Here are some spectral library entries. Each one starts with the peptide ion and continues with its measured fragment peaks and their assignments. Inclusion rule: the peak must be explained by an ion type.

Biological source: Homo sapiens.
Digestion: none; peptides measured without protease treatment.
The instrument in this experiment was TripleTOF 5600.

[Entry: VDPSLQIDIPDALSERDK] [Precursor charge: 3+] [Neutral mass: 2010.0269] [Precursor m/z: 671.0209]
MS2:
187.1060;0.06 [a2]
215.1030;0.05 [b2]
418.2400;0.04 [y3]
426.2350;0.05 [internal PSLQ]
616.2910;0.03 [y5-H2O]
634.3270;0.07 [y5]
640.3280;0.06 [b6]
654.3360;0.03 [internal PSLQID]
747.3990;0.03 [y6]
818.4350;0.18 [y7]
933.4610;0.08 [y8]
1012.5080;0.06 [y9-H2O]
1030.5070;0.30 [y9]
1143.5940;0.06 [y10]
1258.6270;0.09 [y11]
1353.7209;0.04 [y12-H2O]
1371.7340;0.07 [y12]
1481.7841;0.04 [y13-H2O]
1499.7640;0.06 [y13]
1612.8440;0.08 [y14]
1796.9430;1.00 [y16]
Conf.: confident, 99%

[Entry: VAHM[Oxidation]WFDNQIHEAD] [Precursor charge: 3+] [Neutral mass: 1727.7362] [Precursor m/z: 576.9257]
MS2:
110.0720;0.17 [imm. H]
120.0800;0.16 [imm. F]
134.0460;0.08 [y1]
308.1730;0.17 [b3]
455.2110;0.08 [b4]
471.1850;0.32 [y4]
471.2050;0.07 [y8^2]
584.2670;0.11 [y5]
641.2830;0.22 [b5]
712.3320;0.20 [y6]
760.3610;0.48 [a6]
788.3600;0.09 [b6]
789.8530;0.07 [b13-NH3^2]
826.3730;0.09 [y7]
903.3790;0.26 [b7]
923.3950;0.05 [y8-H2O]
924.3620;0.12 [y8-NH3]
941.3980;0.24 [y8]
1017.4480;0.18 [b8]
1081.4930;0.06 [b9-CH4SO]
1377.6350;0.07 [b11-H2O]
1395.6370;0.14 [b11]
1595.7100;0.13 [b13]
1728.7520;1.00 [precursor]
Conf.: confident, 99%

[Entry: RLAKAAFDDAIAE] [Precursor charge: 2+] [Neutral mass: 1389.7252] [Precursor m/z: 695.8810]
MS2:
219.0920;0.50 [y2]
253.1600;0.29 [b2-NH3]
341.2250;0.31 [b3]
378.1270;0.19 [internal FDD]
428.2600;0.20 [b8-H2O^2]
437.2550;0.38 [b8^2]
469.3260;0.33 [b4]
512.3670;0.33 [a5]
530.2850;1.00 [b10^2]
540.3610;0.29 [b5]
583.4100;0.28 [a6]
586.8220;0.51 [b11^2]
611.4030;0.22 [b6]
622.3490;0.51 [b12^2]
758.4740;0.23 [b7]
873.4830;0.86 [b8]
970.5090;0.25 [b9-H2O]
988.5140;0.32 [b9]
1041.5590;0.51 [b10-H2O]
1059.5570;0.97 [b10]
1172.6460;0.20 [b11]
1243.6940;0.34 [b12]
Conf.: confident, 99%

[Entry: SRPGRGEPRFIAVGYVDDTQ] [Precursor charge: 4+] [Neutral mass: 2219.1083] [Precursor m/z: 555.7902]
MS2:
102.0540;0.02 [imm. E]
130.0490;0.18 [y1-NH3]
136.0750;0.11 [imm. Y]
147.0760;0.28 [y1]
199.0700;0.02 [internal DT-H2O]
215.1000;0.02 [internal VD]
217.0770;0.01 [internal DT]
227.1120;0.07 [b2-NH3]
231.0590;0.02 [internal DD]
231.0940;0.03 [y2-NH3]
244.1400;0.04 [b2]
248.1220;0.11 [y2]
314.0980;0.03 [internal DDT-H2O]
332.1080;0.02 [internal DDT]
345.1410;0.02 [y3-H2O]
442.2460;0.03 [b12^3]
460.1690;0.01 [y4-H2O]
475.2680;0.04 [b13^3]
497.2490;0.02 [internal PGRGE]
551.2810;0.04 [precursor-H2O^4]
658.3400;0.17 [b18^3]
692.3560;0.03 [y12^2]
712.3830;0.03 [b13^2]
723.3520;0.03 [b7-NH3]
740.3790;0.09 [b7]
976.5040;0.03 [b9-NH3]
1123.5730;0.02 [b10-NH3]
1225.6920;0.01 [a11]
1236.6650;0.04 [b11-NH3]
1253.6840;0.03 [b11]
1307.6920;0.09 [b12-NH3]
1324.7380;0.03 [b12]
1395.7900;0.07 [a13]
1406.7679;0.04 [b13-NH3]
1423.7910;0.03 [b13]
1480.8170;0.39 [b14]
1615.8730;0.27 [a15]
1626.8470;0.10 [b15-NH3]
1643.8890;0.52 [b15]
1714.9440;0.07 [a16]
1725.9050;0.01 [b16-NH3]
1742.9260;0.34 [b16]
1839.9771;0.01 [b17-H2O]
1857.9611;0.49 [b17]
1954.9960;0.08 [b18-H2O]
1972.9730;1.00 [b18]
Conf.: confident, 99%